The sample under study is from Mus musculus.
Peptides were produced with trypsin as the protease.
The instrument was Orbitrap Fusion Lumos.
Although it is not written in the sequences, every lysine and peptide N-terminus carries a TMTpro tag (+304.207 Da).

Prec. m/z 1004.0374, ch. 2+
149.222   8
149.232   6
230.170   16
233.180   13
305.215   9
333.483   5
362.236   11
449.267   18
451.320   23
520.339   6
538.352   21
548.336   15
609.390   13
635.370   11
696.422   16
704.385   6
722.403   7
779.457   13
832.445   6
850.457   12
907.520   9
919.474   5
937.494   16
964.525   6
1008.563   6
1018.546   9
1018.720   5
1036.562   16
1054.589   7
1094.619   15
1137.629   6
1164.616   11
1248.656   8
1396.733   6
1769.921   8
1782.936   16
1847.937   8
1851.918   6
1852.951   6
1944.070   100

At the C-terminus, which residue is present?
Lysine, i.e. K.

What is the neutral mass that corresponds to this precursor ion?
2006.060 Da = 2 × (m/z − 1.00728).

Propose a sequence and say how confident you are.
GSVSSQSVQM(+15.99)SASK [99%]

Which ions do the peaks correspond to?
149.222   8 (n/a)
149.232   6 (n/a)
230.170   16 (n/a)
233.180   13 (n/a)
305.215   9 (cleaved tag)
333.483   5 (n/a)
362.236   11 (b1)
449.267   18 (b2)
451.320   23 (y1)
520.339   6 (a3)
538.352   21 (y2)
548.336   15 (b3)
609.390   13 (y3)
635.370   11 (b4)
696.422   16 (y4)
704.385   6 (b5-H2O)
722.403   7 (b5)
779.457   13 (y5-CH4SO)
832.445   6 (b6-H2O)
850.457   12 (b6)
907.520   9 (y6-CH4SO)
919.474   5 (b7-H2O)
937.494   16 (b7)
964.525   6 (n/a)
1008.563   6 (a8)
1018.546   9 (b8-H2O)
1018.720   5 (n/a)
1036.562   16 (b8)
1054.589   7 (n/a)
1094.619   15 (n/a)
1137.629   6 (n/a)
1164.616   11 (b9)
1248.656   8 (n/a)
1396.733   6 (n/a)
1769.921   8 (n/a)
1782.936   16 (n/a)
1847.937   8 (n/a)
1851.918   6 (n/a)
1852.951   6 (n/a)
1944.070   100 (n/a)